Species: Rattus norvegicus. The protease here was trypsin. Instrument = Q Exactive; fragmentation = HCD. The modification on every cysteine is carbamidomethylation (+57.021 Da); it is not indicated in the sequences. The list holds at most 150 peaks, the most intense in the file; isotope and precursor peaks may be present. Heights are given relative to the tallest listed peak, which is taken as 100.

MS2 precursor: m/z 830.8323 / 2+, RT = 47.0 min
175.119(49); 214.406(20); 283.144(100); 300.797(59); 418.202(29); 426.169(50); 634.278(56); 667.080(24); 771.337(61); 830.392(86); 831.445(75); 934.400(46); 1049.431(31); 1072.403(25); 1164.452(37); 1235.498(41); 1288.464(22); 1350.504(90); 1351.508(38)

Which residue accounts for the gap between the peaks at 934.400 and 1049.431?
Delta = 115.031; match: aspartate (D) (residue mass 115.027).

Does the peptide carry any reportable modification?
Nope.

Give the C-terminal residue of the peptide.
Arginine, written R.

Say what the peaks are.
* 283.144 = a(2)
* 1350.504 = y(11)
* 771.337 = y(6)
* 634.278 = y(5)
* 426.169 = b(3)
* 175.119 = y(1)
* 934.400 = y(7)
* 1235.498 = y(10)
* 1351.508 = y(11) isotope
* 1164.452 = y(9)
* 1049.431 = y(8)
* 418.202 = y(3)

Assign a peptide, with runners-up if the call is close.
- FYDADDYHSEENR [99%]